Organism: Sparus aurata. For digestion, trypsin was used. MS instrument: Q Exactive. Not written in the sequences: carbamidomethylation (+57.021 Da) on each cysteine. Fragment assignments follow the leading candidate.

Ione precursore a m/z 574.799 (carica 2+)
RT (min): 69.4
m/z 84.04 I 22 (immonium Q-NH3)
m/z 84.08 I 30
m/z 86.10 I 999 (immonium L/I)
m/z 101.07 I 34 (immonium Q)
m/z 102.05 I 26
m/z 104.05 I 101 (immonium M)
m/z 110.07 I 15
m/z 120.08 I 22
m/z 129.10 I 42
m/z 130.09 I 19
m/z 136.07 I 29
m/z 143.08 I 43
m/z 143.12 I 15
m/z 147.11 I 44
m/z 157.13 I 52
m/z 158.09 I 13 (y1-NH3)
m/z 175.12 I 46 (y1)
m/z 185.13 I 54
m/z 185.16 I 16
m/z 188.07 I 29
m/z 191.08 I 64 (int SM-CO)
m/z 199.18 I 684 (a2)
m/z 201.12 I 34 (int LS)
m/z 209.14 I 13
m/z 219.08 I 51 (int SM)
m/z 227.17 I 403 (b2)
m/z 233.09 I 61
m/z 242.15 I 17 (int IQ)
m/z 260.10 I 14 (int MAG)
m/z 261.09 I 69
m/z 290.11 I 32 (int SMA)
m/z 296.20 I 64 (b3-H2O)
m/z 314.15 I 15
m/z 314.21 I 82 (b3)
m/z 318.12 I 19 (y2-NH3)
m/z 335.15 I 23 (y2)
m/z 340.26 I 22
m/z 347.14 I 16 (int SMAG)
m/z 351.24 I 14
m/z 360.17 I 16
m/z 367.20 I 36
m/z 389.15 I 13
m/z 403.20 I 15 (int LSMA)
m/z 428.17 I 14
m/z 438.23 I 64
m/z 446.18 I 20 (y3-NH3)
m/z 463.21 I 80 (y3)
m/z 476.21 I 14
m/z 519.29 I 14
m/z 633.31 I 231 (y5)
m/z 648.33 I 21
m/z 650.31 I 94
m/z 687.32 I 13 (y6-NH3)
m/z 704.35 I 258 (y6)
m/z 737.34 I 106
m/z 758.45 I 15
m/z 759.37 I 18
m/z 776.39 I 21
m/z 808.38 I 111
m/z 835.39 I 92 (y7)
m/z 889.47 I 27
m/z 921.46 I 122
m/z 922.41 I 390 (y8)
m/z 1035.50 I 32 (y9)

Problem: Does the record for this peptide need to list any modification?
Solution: No modification to report.

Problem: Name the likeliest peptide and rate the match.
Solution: LLSMAGIQCR
Conf.: almost certain
Likely interfering peptide: LLLASPDAGYK [z=2] - 147.11 = y1; 340.26 = b3; 367.20 = y3; 438.23 = y4; 650.31 = y6; 737.34 = y7; 808.38 = y8; 921.46 = y9